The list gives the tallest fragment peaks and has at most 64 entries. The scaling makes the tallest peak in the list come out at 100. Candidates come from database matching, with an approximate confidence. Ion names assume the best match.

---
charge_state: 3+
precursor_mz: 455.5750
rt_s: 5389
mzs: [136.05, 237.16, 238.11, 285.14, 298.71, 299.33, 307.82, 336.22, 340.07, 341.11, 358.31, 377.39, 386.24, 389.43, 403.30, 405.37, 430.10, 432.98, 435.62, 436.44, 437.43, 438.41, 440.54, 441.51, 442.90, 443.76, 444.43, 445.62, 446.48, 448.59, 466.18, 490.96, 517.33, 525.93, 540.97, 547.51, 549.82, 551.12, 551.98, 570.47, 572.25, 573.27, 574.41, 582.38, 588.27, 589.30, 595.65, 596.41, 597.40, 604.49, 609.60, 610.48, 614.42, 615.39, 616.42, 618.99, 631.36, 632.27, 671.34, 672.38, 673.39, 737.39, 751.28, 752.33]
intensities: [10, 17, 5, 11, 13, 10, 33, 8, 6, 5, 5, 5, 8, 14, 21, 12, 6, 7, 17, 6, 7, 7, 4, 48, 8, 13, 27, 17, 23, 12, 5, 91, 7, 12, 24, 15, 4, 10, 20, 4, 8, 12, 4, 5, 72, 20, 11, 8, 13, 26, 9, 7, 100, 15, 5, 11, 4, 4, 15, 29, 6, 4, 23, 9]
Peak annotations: {"403.30": "y3 +KQK", "517.33": "y4 +N", "307.82": "y5²⁺ +P", "389.43": "y6²⁺ +Y", "540.97": "y9²⁺ +GVF", "285.14": "b2 +HF", "588.27": "b5 +GVF", "751.28": "b6 +Y", "386.24": "y3-NH3", "597.40": "y5-NH3", "614.42": "y5 or y10²⁺", "136.05": "imm. Y", "589.30": "b5 M+1", "752.33": "b6 M+1"}
Putative peptide: HFGVFYPNKQK (confidence 99%)
Formula: C66H93N17O15 | Calculated monoisotopic mass: 1363.7037 Da | Mass error: -0.4 ppm | Backbone bonds with an ion: 5 of 10 | Measured neutral mass: 1363.703 Da

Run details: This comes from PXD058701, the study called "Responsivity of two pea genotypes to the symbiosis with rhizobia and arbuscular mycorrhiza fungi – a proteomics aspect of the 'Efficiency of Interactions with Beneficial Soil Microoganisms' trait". Sampled organism(s): Lathyrus oleraceus. Recorded for this sample: strain: k-3358 (low responsive); material: root; treatment: Rhizobium leguminosarum bv. viciae RCAM 1026 + arbuscular mycorrhizal fungi; time: 4 weeks growth; medium: non-sterile soil. Protease used: trypsin. Mass spectrometer: LTQ Orbitrap. Fragmentation method: CID. Fragment masses are of low resolution, good to about 0.5 m/z.